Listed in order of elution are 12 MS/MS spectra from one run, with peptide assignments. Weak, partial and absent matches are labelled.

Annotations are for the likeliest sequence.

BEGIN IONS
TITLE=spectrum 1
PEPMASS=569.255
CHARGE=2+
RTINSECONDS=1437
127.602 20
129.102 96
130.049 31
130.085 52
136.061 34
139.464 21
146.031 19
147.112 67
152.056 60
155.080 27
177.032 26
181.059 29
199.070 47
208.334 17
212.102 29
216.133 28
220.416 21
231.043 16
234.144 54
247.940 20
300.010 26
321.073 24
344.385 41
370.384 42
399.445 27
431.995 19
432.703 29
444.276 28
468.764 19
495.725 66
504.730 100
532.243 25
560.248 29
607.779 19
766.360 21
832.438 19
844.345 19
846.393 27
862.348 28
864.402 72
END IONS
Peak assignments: 129.102 = y1-H2O, 130.085 = y1-NH3, 147.112 = y1, 216.133 = y2-H2O, 234.144 = y2, 444.276 = y4, 495.725 = y6-H2O²⁺, 504.730 = y6²⁺, 560.248 = prec-H2O²⁺
Call: EC[Glutathione]RPLSK
Assignment confidence: fairly high
Modifications: glutathionylation on C2
Cleavages seen: 4 of 6

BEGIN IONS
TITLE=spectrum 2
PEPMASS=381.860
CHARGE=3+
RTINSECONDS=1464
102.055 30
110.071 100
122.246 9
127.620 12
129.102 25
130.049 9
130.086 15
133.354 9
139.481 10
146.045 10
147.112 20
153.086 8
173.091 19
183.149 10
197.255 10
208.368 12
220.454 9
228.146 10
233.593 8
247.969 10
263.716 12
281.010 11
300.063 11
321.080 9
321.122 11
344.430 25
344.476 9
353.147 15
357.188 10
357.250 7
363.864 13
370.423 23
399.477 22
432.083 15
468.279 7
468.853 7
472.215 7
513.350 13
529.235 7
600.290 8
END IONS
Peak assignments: 102.055 = imm. E, 129.102 = y1-H2O, 130.086 = y1-NH3, 147.112 = y1, 228.146 = b2, 357.188 = b3, 357.250 = y3, 468.279 = y4-H2O, 472.215 = b4, 529.235 = b5
Call: RAEN[Deamidated]GEEPIK
Assignment confidence: fairly high
Modifications: deamidation on N4
Cleavages seen: 6 of 9

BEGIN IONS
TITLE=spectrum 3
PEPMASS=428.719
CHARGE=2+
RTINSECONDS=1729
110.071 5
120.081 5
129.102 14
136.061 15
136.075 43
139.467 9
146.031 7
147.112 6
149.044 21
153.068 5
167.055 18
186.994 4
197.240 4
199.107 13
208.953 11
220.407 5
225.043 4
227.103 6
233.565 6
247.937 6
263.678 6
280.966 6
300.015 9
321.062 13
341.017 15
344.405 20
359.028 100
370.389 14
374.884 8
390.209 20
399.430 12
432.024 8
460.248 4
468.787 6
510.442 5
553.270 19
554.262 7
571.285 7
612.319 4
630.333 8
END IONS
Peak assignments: -
Call: no peptide assigned

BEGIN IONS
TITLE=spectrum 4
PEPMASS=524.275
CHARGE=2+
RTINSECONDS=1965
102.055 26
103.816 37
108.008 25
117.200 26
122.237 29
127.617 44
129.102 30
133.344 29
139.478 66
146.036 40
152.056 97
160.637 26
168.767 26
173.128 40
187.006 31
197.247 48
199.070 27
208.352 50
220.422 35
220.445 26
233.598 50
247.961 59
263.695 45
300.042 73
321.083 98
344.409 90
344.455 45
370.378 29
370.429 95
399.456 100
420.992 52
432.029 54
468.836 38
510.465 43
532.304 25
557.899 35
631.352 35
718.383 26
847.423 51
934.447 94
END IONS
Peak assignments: 102.055 = imm. E, 173.128 = a2, 631.352 = y7, 718.383 = y8, 847.423 = y9, 934.447 = y10
Call: ISESGTAAGVR
Assignment confidence: fairly high
Modifications: none
Cleavages seen: 4 of 10

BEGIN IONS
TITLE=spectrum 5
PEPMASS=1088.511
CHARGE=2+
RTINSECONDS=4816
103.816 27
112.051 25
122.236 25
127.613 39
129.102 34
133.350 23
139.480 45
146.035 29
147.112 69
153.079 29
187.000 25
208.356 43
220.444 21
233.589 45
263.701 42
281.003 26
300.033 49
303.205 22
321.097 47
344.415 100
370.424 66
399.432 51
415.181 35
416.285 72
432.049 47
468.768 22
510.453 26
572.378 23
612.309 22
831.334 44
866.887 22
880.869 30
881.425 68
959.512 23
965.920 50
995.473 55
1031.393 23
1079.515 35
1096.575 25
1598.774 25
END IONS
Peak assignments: 129.102 = y1-H2O, 147.112 = y1, 303.205 = y3, 415.181 = b4, 416.285 = y4, 572.378 = y6, 831.334 = b15²⁺, 880.869 = b16²⁺, 881.425 = y16²⁺, 965.920 = b18²⁺, 995.473 = y18²⁺, 1031.393 = b9, 1079.515 = prec-H2O²⁺, 1598.774 = y15
Call: ADIDYNTSEAHTTYGVIGVK with a sodium ion in place of a proton (+21.982 Da); the site is not settled
Assignment confidence: fairly high

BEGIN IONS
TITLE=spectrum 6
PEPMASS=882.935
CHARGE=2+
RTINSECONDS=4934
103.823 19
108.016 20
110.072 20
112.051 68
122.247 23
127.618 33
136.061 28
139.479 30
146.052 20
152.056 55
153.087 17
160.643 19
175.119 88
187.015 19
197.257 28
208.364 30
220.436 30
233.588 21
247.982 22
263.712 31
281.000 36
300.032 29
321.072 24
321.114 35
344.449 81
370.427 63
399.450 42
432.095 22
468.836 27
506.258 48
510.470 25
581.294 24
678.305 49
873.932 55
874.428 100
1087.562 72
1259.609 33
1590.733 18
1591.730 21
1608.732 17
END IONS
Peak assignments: -
Call: not identified

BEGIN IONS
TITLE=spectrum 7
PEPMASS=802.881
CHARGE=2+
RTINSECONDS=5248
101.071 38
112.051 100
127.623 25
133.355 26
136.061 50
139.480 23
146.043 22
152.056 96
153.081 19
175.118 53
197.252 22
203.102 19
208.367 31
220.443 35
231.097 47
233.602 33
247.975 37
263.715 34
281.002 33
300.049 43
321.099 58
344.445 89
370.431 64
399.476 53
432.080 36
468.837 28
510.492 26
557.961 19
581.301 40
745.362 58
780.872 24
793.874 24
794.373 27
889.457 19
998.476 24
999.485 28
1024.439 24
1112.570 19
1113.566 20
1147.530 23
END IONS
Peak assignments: -
Call: no reliable match

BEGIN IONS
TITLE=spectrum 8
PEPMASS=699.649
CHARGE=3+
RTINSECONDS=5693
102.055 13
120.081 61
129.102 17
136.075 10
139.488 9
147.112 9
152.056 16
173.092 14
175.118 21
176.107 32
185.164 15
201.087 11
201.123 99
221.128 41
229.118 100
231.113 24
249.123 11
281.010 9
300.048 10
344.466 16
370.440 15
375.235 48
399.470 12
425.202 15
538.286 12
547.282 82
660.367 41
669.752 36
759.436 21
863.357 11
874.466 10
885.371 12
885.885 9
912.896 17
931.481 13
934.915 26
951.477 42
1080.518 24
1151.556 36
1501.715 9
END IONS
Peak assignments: 102.055 = imm. E, 175.118 = y1, 201.123 = a2, 229.118 = b2, 375.235 = y3, 547.282 = y5, 660.367 = y6, 759.436 = y7, 874.466 = y8, 885.371 = y16²⁺, 931.481 = y9, 934.915 = y17²⁺
Call: VEVETPEENTGDVIGDLSR + a calcium ion in place of two protons (+37.947 Da) (site open)
Assignment confidence: fairly high

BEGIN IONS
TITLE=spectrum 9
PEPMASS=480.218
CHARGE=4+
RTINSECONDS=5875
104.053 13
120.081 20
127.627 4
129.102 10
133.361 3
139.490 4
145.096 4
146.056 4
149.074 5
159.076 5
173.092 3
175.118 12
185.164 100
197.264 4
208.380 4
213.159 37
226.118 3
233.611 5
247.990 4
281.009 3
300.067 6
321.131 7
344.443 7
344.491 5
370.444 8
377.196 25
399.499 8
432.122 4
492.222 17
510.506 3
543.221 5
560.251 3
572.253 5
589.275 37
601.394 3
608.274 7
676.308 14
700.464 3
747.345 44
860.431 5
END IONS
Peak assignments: 104.053 = imm. M, 120.081 = imm. F, 159.076 = internal AS, 175.118 = y1, 185.164 = internal VI-CO, 213.159 = internal VI, 377.196 = y3, 492.222 = y4, 543.221 = b5-NH3, 560.251 = b5, 572.253 = y5-NH3, 589.275 = y5, 676.308 = y6, 747.345 = y7, 860.431 = y8
Call: KGEMNFDVVIASPDAMR with a calcium ion in place of two protons (+37.947 Da) (unlocalised)
Assignment confidence: fairly high

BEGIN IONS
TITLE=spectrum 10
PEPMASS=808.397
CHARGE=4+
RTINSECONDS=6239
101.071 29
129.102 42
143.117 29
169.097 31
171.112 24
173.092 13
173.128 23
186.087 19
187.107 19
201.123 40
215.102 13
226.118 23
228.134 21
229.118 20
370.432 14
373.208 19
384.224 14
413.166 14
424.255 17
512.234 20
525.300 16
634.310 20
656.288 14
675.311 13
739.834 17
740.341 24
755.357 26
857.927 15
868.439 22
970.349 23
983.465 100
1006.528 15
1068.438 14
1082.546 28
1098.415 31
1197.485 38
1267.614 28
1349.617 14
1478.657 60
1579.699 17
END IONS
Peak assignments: 101.071 = imm. Q, 129.102 = y1-H2O, 143.117 = internal AV-CO, 169.097 = internal PA, 171.112 = internal AV, 173.092 = internal AT, 173.128 = internal TV-CO, 186.087 = internal QG, 187.107 = internal DV-CO, 201.123 = internal TV, 215.102 = internal DV, 226.118 = b2-H2O, 228.134 = internal VQ, 229.118 = internal LD, 373.208 = internal ATVT, 413.166 = internal PEDA, 512.234 = internal PEDAV, 634.310 = b12²⁺, 656.288 = b6, 739.834 = y11²⁺, 740.341 = y11²⁺ 13C, 755.357 = b7, 868.439 = b8, 970.349 = y6, 983.465 = b9, 1098.415 = y7, 1197.485 = y8, 1267.614 = b12, 1478.657 = y11, 1579.699 = y12
Call: DKPEDAVLDVQGIATVTPAIVQAC[Glutathione]TQDK
Assignment confidence: very low

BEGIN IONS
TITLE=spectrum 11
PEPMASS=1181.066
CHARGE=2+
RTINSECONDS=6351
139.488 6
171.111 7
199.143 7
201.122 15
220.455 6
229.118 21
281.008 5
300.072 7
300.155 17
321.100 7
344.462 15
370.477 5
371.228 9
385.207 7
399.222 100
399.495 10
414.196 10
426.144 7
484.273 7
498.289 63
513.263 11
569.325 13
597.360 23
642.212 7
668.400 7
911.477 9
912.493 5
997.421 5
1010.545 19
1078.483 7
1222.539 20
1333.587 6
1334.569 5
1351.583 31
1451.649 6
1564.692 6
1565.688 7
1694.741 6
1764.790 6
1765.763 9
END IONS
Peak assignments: 171.111 = internal AV, 199.143 = internal VV, 201.122 = a2, 229.118 = b2, 300.155 = b3, 371.228 = a4, 399.222 = b4, 414.196 = internal VAEN, 498.289 = b5, 597.360 = b6, 668.400 = b7, 911.477 = b9, 997.421 = y6, 1010.545 = b10, 1333.587 = y10-H2O, 1334.569 = y10-NH3, 1351.583 = y10, 1564.692 = y12, 1565.688 = y12 13C, 1764.790 = y14
Call: DIAVVVAENVPAADILSEC[Glutathione]K
Assignment confidence: fairly high
Modifications: glutathionylation on C19
Cleavages seen: 10 of 19

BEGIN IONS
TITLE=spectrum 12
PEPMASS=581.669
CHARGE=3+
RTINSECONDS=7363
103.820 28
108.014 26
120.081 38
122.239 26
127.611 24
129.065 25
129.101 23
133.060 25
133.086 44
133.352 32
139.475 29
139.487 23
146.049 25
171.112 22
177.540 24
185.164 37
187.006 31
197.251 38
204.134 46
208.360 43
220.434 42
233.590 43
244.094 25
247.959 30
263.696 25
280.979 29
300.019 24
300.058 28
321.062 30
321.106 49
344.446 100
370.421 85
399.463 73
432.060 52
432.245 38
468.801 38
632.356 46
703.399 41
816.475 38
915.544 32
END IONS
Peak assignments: 129.101 = y1-H2O, 204.134 = y2, 244.094 = b2, 432.245 = y4, 632.356 = y6, 703.399 = y7, 816.475 = y8, 915.544 = y9
Call: N[Deamidated]QLGSTIIVLATVVEGK
Assignment confidence: medium
Other candidates: NQ[Deamidated]LGSTIIVLATVVEGK (very low)
The site of the modification is ambiguous.

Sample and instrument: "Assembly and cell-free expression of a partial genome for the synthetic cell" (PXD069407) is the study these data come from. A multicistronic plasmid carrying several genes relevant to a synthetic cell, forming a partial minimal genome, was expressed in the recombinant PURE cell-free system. Experimental condition: material: cell-free expression reaction (PURE system); time: 16 h at 37 °C; extract: tryptic digest. Enzyme used for proteolysis: trypsin. Measured on Q Exactive.